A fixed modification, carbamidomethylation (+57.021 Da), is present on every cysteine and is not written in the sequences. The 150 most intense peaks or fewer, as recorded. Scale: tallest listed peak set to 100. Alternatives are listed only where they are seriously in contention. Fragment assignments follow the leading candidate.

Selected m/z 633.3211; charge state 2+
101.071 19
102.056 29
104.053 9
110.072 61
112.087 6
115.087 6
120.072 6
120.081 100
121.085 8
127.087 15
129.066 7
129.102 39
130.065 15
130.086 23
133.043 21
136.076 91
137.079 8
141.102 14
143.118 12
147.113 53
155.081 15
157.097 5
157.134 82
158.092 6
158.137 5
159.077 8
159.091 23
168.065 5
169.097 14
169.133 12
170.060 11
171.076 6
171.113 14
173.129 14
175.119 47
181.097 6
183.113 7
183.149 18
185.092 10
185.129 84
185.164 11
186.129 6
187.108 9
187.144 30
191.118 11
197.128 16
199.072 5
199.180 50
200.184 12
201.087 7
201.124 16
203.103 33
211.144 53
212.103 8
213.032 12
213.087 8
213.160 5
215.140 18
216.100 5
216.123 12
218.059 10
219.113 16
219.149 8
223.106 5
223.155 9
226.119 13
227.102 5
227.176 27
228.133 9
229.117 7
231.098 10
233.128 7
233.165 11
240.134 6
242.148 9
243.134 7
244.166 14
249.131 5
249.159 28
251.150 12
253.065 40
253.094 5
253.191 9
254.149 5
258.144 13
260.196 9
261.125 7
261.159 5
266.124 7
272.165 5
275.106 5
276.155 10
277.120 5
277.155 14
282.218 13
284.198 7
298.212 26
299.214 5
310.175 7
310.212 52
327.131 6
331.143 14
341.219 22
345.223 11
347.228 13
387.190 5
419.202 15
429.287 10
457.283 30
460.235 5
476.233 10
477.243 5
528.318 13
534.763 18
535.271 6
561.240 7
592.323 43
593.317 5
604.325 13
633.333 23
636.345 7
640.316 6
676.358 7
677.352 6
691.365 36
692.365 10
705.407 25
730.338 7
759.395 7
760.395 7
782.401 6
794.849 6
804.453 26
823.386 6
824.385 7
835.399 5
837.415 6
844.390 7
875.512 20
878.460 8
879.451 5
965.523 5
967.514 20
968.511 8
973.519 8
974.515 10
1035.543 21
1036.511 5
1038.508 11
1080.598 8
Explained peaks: Imm-F = 120.081; y1 = 175.119; y5 = 592.323; a2 = 203.103; Imm-E = 102.056; y6 = 705.407; Imm-C(cam) = 133.043; y9 = 1035.543; y8 = 875.512; b2 = 231.098; Imm-F+i = 121.085; b2-H2O = 213.087; b5 = 561.240; y1-NH3 = 158.092; Imm-R-NH3 = 112.087
Peptide candidates:
  TECGLLGFVNR: 0.98
Modifications: only the fixed ones
Calculated mass: 1264.6234 Da
Matched intensity: 17%
Bonds covered: 5 of 10
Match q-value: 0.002
Protein: Plasma membrane calcium-transporting ATPase mca-1 (mca-1, G5EFR6)
Position in protein: 552-562
Species: Caenorhabditis elegans
Precursor neutral mass: 1264.628 Da

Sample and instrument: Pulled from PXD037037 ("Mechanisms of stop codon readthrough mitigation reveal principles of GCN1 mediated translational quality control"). Organisms in this study: Caenorhabditis elegans and Homo sapiens. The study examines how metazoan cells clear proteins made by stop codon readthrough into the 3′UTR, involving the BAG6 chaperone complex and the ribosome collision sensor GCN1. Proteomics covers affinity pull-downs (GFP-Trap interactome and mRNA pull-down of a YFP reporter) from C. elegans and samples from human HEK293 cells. Enzyme used for proteolysis: trypsin. MS/MS on Q Exactive HF, fragmentation by HCD.